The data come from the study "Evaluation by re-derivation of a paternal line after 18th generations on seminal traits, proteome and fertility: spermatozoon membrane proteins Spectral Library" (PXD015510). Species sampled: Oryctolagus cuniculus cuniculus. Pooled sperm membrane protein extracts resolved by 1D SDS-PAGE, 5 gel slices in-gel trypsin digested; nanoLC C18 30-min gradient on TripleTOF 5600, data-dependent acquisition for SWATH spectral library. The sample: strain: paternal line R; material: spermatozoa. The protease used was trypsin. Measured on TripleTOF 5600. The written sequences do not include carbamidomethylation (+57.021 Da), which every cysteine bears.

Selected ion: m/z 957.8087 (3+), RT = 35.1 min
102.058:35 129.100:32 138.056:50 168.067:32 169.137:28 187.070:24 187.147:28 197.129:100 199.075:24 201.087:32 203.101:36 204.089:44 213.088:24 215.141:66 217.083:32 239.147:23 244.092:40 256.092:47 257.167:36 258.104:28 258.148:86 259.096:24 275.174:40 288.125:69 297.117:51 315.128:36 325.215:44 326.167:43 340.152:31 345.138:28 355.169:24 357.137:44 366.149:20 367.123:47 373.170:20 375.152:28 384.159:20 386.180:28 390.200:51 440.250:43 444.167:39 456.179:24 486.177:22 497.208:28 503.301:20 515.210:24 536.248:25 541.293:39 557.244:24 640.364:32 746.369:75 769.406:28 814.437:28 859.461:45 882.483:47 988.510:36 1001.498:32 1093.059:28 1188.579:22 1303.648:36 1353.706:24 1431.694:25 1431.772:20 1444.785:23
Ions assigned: 275.174 = y2, 390.200 = y3, 746.369 = y6, 859.461 = y7, 988.510 = y8, 1303.648 = y11, 814.437 = y14++, 215.141 = b2, 258.148 = y2-NH3, 197.129 = b2-H2O, 187.147 = a2, 375.152 = internal TEGS
Peptide call: LTEGSEAGGAEEIPVKDTVEINELDQK [highly likely]
Mass error: +0.3 ppm | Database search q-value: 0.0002 | Protein's organism: Oryctolagus cuniculus | Neutral mass: 2870.404 Da